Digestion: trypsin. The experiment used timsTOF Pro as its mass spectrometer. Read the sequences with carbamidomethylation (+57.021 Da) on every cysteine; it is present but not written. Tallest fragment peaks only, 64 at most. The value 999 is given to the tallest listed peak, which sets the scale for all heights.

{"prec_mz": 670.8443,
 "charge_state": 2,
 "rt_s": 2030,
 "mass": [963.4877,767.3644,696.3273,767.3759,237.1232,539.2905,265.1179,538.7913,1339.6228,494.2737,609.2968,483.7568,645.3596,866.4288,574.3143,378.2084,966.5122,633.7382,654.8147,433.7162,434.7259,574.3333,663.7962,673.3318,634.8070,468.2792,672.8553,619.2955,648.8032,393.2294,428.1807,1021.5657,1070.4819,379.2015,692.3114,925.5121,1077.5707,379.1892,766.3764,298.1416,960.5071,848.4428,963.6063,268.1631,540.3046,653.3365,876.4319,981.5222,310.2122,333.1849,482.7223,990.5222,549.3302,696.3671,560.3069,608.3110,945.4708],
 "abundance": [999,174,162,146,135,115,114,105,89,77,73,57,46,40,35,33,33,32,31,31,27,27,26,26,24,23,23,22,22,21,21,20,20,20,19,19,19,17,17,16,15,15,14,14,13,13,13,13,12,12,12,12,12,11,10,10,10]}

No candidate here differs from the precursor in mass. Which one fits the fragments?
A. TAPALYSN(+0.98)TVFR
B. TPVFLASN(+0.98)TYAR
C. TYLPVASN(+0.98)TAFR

C

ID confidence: confident, 98%
Peak assignments: 393.2294 -> y3; 494.2737 -> y4; 609.2968 -> y5; 696.3273 -> y6; 767.3644 -> y7; 866.4288 -> y8; 433.7162 -> y8^2; 963.4877 -> y9; 538.7913 -> y10^2; 265.1179 -> b2; 378.2084 -> b3; 574.3143 -> b5; 645.3596 -> b6; 848.4428 -> y8-H2O; 945.4708 -> y9-H2O; 237.1232 -> a2; 268.1631 -> internal-PVA; 310.2122 -> internal-LPV; 539.2905 -> y10^2 13C